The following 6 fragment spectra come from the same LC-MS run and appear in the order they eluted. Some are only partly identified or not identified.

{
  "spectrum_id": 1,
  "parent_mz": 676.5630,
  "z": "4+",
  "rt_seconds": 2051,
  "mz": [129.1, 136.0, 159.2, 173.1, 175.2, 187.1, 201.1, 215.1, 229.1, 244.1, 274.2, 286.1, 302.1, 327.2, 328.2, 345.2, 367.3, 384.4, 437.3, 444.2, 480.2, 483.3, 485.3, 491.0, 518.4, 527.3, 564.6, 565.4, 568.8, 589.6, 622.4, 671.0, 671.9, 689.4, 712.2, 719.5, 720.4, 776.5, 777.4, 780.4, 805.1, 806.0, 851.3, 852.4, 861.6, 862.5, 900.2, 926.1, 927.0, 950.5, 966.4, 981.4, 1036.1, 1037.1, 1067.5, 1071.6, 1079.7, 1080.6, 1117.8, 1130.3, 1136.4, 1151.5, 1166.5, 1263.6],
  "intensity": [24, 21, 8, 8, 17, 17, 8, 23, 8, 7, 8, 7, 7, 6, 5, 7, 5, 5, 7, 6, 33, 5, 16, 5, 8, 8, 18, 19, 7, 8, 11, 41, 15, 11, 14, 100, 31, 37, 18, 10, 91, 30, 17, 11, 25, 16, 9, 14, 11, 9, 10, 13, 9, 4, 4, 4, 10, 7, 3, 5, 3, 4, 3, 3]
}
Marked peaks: {"y1": 175.2, "y8²⁺": 483.3, "y10²⁺": 622.4, "y11²⁺": 671.0, "y12²⁺": 719.5, "y12³⁺": 480.2, "y13²⁺": 776.5, "y14²⁺": 805.1, "y15²⁺": 861.6, "y16²⁺": 926.1, "y18²⁺": 1036.1, "y19²⁺": 1079.7, "y20²⁺": 1130.3, "b2": 215.1, "b3": 302.1, "b5": 444.2, "b8": 689.4, "b10": 981.4, "b12": 1151.5, "b6-H2O": 527.3, "a3": 274.2, "a2 or b4²⁺": 187.1, "imm Y": 136.0}
Likeliest peptide: VDSAATSGYEIGNPPDYRGQSCMKR as its M+1 isotope [fairly confident, 90%]

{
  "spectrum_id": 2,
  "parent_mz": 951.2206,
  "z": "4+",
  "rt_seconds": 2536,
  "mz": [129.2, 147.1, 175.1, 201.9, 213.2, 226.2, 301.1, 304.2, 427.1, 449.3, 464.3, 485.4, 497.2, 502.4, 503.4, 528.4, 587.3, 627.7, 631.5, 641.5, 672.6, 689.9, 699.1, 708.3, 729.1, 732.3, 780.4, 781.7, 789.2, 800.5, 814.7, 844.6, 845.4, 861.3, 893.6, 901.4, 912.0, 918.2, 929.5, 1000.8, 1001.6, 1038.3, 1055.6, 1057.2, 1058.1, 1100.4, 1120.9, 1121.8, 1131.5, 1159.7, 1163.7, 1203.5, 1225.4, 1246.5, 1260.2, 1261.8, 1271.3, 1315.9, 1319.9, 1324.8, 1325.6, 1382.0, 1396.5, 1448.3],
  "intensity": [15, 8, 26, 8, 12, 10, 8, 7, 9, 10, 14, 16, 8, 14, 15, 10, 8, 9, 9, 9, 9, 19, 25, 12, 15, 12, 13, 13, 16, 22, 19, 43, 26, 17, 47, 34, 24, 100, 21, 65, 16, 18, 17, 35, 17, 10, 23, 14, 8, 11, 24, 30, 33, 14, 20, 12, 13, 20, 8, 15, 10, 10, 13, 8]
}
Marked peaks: {"y1": 175.1, "y8": 800.5, "y9": 929.5, "y13²⁺": 729.1, "y16²⁺": 893.6, "y18²⁺": 1000.8, "y19²⁺": 1057.2, "y20²⁺": 1120.9, "y22²⁺": 1260.2, "y23²⁺": 1324.8, "y27³⁺": 1038.3, "b3": 301.1, "b6": 631.5, "b12²⁺": 641.5, "b13": 1396.5, "b13²⁺": 699.1, "b14²⁺": 780.4, "b15²⁺": 844.6, "b16²⁺": 901.4, "b21-H2O²⁺": 1163.7, "b18³⁺ or y6": 672.6}
Likeliest peptide: KTATQTGHTLLEDYQIVDNSQRENQEGAANVNVR as its M+2 isotope [fairly confident, 85%]; or something unlisted [doubtful, 15%]
Formula: C157H255N51O59

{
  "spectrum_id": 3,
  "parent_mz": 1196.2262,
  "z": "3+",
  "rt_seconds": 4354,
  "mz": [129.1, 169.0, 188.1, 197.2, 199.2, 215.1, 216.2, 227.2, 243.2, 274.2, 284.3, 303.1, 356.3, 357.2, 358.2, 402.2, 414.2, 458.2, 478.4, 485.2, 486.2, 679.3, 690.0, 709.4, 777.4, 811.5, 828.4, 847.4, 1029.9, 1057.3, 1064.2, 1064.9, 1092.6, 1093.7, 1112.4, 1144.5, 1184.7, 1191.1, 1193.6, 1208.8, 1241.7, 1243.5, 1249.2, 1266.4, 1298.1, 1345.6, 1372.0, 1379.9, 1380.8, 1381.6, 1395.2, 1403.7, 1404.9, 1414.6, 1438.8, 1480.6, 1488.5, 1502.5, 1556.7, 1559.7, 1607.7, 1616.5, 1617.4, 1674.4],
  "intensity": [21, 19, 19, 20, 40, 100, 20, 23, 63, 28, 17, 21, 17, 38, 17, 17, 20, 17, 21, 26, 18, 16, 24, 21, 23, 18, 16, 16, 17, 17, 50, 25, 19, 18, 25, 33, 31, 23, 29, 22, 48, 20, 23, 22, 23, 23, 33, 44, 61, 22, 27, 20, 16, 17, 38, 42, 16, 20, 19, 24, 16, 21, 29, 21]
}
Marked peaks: {"y2": 303.1, "y6": 709.4, "y18²⁺": 1064.2, "y21²⁺": 1249.2, "y23²⁺": 1379.9, "y28²⁺": 1616.5, "b2": 227.2, "b3": 284.3, "b9": 828.4, "b15": 1556.7, "b26²⁺": 1438.8, "y3-H2O": 414.2, "b12-H2O": 1184.7, "b25-H2O²⁺": 1380.8, "a2": 199.2}
Likeliest peptide: LLGADSATVFNIQEPEEETANQEYKVSSCEQR as its M+1 isotope [tentative, 60%]; or something unlisted [tentative, 40%]

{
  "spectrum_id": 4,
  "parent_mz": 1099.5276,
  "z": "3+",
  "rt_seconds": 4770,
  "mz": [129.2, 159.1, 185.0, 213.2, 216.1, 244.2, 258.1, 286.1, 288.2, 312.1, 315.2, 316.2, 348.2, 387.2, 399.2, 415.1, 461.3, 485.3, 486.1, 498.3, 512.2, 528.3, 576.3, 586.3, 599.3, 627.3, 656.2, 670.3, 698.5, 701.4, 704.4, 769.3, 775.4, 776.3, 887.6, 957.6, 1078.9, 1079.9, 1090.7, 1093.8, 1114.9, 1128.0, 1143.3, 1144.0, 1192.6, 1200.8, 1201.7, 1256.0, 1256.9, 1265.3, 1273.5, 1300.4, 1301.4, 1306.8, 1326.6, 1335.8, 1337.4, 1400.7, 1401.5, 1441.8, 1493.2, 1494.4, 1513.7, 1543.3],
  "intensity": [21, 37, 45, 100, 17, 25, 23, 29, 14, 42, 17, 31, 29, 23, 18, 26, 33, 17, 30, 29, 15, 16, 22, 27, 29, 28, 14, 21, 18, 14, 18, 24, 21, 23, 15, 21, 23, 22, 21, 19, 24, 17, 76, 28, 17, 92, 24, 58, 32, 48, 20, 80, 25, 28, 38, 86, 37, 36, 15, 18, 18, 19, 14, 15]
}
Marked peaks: {"y3": 348.2, "y4": 461.3, "y5": 576.3, "y6": 704.4, "y7": 775.4, "y21²⁺": 1114.9, "y22²⁺": 1143.3, "y23²⁺": 1200.8, "y25²⁺": 1300.4, "y26²⁺": 1335.8, "y28²⁺": 1493.2, "b2": 213.2, "b3": 312.1, "b4": 498.3, "b5": 627.3, "b6": 698.5, "b7": 769.3, "y1-H2O": 129.2, "y2-NH3": 244.2, "y26-H2O²⁺": 1326.6, "a2": 185.0, "y13 or b14": 1441.8, "prec-H2O³⁺": 1093.8, "imm W": 159.1}
Likeliest peptide: LVVWEAAQN[Deamidated]GADEGTELASNTHNIAQDLSNK [doubtful, 35%]; or LVVWEAAQNGADEGTELASN[Deamidated]THNIAQDLSNK [doubtful, 25%]; or LVVWEAAQNGADEGTELASNTHN[Deamidated]IAQDLSNK [doubtful, 25%]; or something unlisted [doubtful, 15%]
These differ only in where the modification sits.

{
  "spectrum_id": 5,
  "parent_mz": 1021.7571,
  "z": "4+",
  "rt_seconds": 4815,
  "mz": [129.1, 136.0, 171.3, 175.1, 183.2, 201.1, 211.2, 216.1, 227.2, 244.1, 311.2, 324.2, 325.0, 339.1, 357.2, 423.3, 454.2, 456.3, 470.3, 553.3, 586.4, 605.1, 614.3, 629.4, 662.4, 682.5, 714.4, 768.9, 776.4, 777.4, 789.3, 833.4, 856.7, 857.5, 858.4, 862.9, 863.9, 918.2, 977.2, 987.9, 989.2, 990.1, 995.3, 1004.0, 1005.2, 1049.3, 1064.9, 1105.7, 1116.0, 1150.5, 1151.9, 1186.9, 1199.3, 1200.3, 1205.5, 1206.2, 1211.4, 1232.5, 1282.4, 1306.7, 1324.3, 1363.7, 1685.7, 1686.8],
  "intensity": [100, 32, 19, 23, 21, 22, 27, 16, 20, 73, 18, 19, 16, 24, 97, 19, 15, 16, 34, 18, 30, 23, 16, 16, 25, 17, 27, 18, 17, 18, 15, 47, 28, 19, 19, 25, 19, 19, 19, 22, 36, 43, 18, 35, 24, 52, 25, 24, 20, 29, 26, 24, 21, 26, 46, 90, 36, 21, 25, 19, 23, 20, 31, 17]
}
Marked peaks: {"y1": 175.1, "y4": 553.3, "y5": 682.5, "y10²⁺": 614.3, "y18²⁺": 1049.3, "y20²⁺": 1150.5, "y28³⁺": 1064.9, "b2": 244.1, "b3": 357.2, "b4": 470.3, "b22²⁺": 1186.9, "y3-NH3": 423.3, "b2-NH3": 227.2, "b3-H2O": 339.1, "b6-H2O": 662.4, "b7-NH3": 776.4, "b25-H2O²⁺": 1363.7, "a2": 216.1}
Likeliest peptide: ENIIPLLVTSN[Deamidated]SDQFLTTPDGDEKDITQDNSELKHR [doubtful, 25%]; or ENIIPLLVTSNSDQ[Deamidated]FLTTPDGDEKDITQDNSELKHR [doubtful, 15%]; or ENIIPLLVTSNSDQFLTTPDGDEKDITQDN[Deamidated]SELKHR [doubtful, 10%]; or ENIIPLLVTSNSDQFLTTPDGDEKDITQDNSELKHR as its M+1 isotope [doubtful, 10%]; or something unlisted [tentative, 40%]

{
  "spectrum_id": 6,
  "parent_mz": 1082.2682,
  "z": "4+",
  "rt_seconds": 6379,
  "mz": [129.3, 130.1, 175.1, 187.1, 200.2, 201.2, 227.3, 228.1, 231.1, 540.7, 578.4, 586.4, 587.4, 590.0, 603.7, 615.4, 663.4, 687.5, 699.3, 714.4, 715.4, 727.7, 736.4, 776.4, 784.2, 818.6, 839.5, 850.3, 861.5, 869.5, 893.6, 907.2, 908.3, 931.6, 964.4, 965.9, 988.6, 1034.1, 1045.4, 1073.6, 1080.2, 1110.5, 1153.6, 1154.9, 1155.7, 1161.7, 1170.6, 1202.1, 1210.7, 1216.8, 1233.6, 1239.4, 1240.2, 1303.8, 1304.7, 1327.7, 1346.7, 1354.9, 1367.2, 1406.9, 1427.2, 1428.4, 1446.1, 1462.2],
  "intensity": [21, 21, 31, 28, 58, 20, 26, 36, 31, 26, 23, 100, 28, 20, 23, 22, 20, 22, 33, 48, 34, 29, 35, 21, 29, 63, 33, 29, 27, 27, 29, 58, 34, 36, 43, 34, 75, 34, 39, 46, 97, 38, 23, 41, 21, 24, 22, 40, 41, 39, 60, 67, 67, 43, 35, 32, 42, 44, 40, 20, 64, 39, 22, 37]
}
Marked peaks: {"y1": 175.1, "y6": 850.3, "y7": 907.2, "y14²⁺": 839.5, "y16²⁺": 931.6, "y19²⁺": 1080.2, "y21²⁺": 1210.7, "y22²⁺": 1239.4, "y23²⁺": 1303.8, "y23³⁺": 869.5, "b2": 228.1, "b6": 699.3, "b11": 1170.6, "b14²⁺": 736.4, "a2": 200.2, "y20²⁺ or b11-NH3": 1153.6, "y7 iso1": 908.3}
Likeliest peptide: NLSDIRGPSTEATEFTEGNFAILALGGGYLHWGHFEMMR as its M+1 isotope [tentative, 60%]; or NLSDIRGPSTEATEFTEGN[Deamidated]FAILALGGGYLHWGHFEMMR [doubtful, 20%]; or something unlisted [doubtful, 20%]
Either deamidation, or the instrument picked a heavier isotope.

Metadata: The biological material was derived from Homo sapiens. GFP-Trap pull-down from transfected HEK cell lysates, on-bead trypsin/LysC digestion, C18 StageTip desalting; nanoLC C18 50 cm, 100 min gradient, Orbitrap Fusion with HCD and ion-trap MS/MS; Sequest HT/Proteome Discoverer search results (.msf). Experimental condition: strain: HEK; material: cell lysate; extract: GFP-Trap immunoprecipitation, on-bead trypsin/LysC digest; time: 2 days after transfection. Protein digestion was performed with trypsin. Mass spectrometer Orbitrap Fusion, fragmentation HCD. Fragment m/z values are accurate only to about 0.5.